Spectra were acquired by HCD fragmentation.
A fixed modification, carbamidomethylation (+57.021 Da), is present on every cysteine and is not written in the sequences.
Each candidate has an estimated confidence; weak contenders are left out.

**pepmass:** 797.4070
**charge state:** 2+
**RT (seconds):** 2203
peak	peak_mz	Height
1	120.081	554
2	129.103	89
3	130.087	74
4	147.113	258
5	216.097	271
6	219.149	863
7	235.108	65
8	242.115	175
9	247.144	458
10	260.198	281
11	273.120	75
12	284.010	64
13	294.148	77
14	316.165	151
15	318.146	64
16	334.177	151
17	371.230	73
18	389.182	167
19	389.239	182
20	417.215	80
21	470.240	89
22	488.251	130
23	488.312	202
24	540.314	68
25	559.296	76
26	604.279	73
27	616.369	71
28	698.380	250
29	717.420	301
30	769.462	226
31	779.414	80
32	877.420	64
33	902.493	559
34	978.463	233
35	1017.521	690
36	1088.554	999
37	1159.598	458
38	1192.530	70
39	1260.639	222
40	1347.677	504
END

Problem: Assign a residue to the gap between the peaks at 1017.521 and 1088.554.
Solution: The step is 71.033; alanine (A) has residue mass 71.037 and matches it.

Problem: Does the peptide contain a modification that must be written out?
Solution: No, none to report.

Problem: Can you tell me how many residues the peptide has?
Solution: Residues: 15.

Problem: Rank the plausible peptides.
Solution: VFSTAADGQTQVEIK
Confidence: 99%
Alternative assignments: none

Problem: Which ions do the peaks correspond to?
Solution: 147.113 = y1, 260.198 = y2, 389.239 = y3, 488.312 = y4, 616.369 = y5, 717.420 = y6, 902.493 = y8, 1017.521 = y9, 1088.554 = y10, 1159.598 = y11, 1260.639 = y12, 1347.677 = y13, 247.144 = b2, 334.177 = b3, 877.420 = b9, 978.463 = b10, 129.103 = y1-H2O, 130.087 = y1-NH3, 371.230 = y3-H2O, 316.165 = b3-H2O, 417.215 = b4-H2O, 488.251 = b5-H2O, 559.296 = b6-H2O, 219.149 = a2, 235.108 = internal FS, 120.081 = immonium F

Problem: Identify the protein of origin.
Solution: Stress-70 protein, mitochondrial (HSPA9, P38646), residues 471 to 485.

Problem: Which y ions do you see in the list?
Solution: y1, y2, y3, y4, y5, y6, y8, y9, y10, y11, y12 and y13.